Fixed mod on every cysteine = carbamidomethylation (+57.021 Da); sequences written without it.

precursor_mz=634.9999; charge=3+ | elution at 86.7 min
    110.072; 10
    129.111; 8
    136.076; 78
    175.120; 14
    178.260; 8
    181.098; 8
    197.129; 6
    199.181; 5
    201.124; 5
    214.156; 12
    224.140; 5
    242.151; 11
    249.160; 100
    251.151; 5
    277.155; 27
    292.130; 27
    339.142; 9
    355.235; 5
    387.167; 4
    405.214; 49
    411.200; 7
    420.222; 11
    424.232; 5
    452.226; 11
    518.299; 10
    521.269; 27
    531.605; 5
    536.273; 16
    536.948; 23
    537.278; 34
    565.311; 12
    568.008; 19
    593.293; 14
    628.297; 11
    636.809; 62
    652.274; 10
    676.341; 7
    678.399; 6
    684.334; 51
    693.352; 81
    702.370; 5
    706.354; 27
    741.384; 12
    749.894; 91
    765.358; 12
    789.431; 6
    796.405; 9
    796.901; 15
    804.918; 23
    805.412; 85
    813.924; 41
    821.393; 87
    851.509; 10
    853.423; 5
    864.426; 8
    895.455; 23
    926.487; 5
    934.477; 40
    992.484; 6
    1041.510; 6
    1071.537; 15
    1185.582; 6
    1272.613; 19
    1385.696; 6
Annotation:
175.120,y1 +R
420.222,y4 +GST
521.269,y5 +T
684.334,y6 +Y
821.393,y7 +H
411.200,y7++
934.477,y8 +L
1071.537,y9 +H
536.273,y9++
1185.582,y10 +N
593.293,y10++
1272.613,y11 +S
636.809,y11++
1385.696,y12 +I
693.352,y12++
749.894,y13++ +L
813.924,y14++ +Q
895.455,y15++ +Y
277.155,b2 +LY
405.214,b3 +Q
518.299,b4 +L
628.297,y11-NH3++
741.384,y13-NH3++
804.918,y14-H2O++
805.412,b14-H2O++
249.160,a2
201.124,internal IS
214.156,internal QL-CO
242.151,internal QL
251.151,internal HL
292.130,internal YQ
339.142,internal SNH
355.235,internal QLI
452.226,internal ISNH
110.072,immonium H
136.076,immonium Y
Potential peptides:
#1 LYQLISNHLHYTGSTR (0.99)
Precursor mass error: +1.6 ppm; Intensity explained: 80%; Backbone bonds with an ion: 13 of 15; Protein match: Glutamate synthase [NADPH] large chain (gltB, Q2K4B4); Residues: 1518-1533; Protein's organism: Rhizobium etli; Neutral mass: 1901.978 Da; Residues the ladder does not order: G13-T15

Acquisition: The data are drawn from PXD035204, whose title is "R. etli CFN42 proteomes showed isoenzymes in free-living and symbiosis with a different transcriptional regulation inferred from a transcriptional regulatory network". Sample species: Rhizobium etli CFN 42. Sample conditions: strain: CFN42; material: free-living cells; setting: free-living culture; time: 6 h growth; medium: minimal medium with ammonium chloride and succinate. The proteins underwent trypsin digestion. How were the spectra acquired? On LTQ, using HCD.